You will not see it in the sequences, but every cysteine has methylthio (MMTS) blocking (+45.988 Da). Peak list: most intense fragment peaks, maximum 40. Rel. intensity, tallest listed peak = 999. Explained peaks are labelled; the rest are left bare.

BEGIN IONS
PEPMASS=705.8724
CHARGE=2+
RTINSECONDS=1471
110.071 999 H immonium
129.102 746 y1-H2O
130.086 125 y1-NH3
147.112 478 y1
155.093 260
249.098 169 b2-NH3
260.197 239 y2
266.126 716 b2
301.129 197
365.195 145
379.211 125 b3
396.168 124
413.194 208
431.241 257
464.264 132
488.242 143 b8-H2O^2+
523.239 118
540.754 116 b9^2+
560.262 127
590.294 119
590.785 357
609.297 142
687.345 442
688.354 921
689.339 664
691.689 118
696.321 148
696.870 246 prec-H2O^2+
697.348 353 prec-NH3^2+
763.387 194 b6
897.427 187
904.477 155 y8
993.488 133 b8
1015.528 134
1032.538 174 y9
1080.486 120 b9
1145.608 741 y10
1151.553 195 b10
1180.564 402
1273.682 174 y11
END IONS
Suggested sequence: HQLQQQTESALK
Confidence in the match: firm, 99%
Competing matches: none found
PTMs: none; Precursor mass error: +2.8 ppm; Bond coverage: 9 of 11; Measured neutral mass: 1409.730 Da

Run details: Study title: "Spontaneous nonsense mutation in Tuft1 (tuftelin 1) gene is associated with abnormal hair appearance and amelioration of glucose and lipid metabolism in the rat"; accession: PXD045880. Sample: Rattus norvegicus. Recorded for this sample: strain: BXH6 recombinant inbred; material: liver; genotype: wild type. Protein digestion was performed with trypsin. Instrument: Orbitrap Exploris 480 (fragmentation by HCD).